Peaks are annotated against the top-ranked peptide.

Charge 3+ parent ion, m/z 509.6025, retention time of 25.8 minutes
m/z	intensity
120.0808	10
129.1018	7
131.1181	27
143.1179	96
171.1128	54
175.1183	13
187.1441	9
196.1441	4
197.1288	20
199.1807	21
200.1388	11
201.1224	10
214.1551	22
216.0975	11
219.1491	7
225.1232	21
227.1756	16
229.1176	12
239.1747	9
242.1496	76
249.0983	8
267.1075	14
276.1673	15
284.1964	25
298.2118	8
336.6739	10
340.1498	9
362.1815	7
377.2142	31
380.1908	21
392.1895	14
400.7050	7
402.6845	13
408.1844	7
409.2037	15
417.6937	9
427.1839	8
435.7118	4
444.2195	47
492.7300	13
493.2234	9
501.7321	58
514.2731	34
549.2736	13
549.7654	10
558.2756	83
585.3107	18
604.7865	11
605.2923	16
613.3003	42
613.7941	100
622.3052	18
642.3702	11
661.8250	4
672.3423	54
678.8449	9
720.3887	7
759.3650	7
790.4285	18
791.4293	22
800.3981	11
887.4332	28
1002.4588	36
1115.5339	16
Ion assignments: {"175.12": "y1 +R", "276.17": "y2 +T", "377.21": "y3 +T", "514.27": "y4 +H", "585.31": "y5 +A", "672.34": "y6 +S", "336.67": "y6++", "800.40": "y7 +Q", "400.71": "y7++", "887.43": "y8 +S", "444.22": "y8++", "1002.46": "y9 +D", "501.73": "y9++", "1115.53": "y10 +L", "558.28": "y10++", "622.31": "y11++ +Q", "678.84": "y12++ +L", "171.11": "b2 +GL", "284.20": "b3 +L", "392.19": "y7-NH3++", "492.73": "y9-H2O++", "493.22": "y9-NH3++", "549.27": "y10-H2O++", "549.77": "y10-NH3++", "613.30": "y11-H2O++", "613.79": "y11-NH3++", "143.12": "a2", "199.18": "internal LL-CO", "201.12": "internal LD-CO", "214.16": "internal LQ-CO", "216.10": "internal SQ", "227.18": "internal LL", "229.12": "internal LD", "242.15": "internal LQ"}
First choice: GLLQLDSQSAHTTR
Conf.: near certain, 99%
Chemical formula: C63H107N21O23
Mass error: +0.5 ppm
Matched intensity: 75%
Bonds covered: 12 of 13
Protein's organism: Psylliodes chrysocephalus
Order taken from the database: G1-L2

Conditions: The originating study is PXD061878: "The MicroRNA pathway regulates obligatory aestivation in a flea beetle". The sample was sourced from Psylliodes chrysocephalus. Experimental condition: material: whole body, adult females (pool of 4). Digest: trypsin. Instrument = Q Exactive; fragmentation = HCD.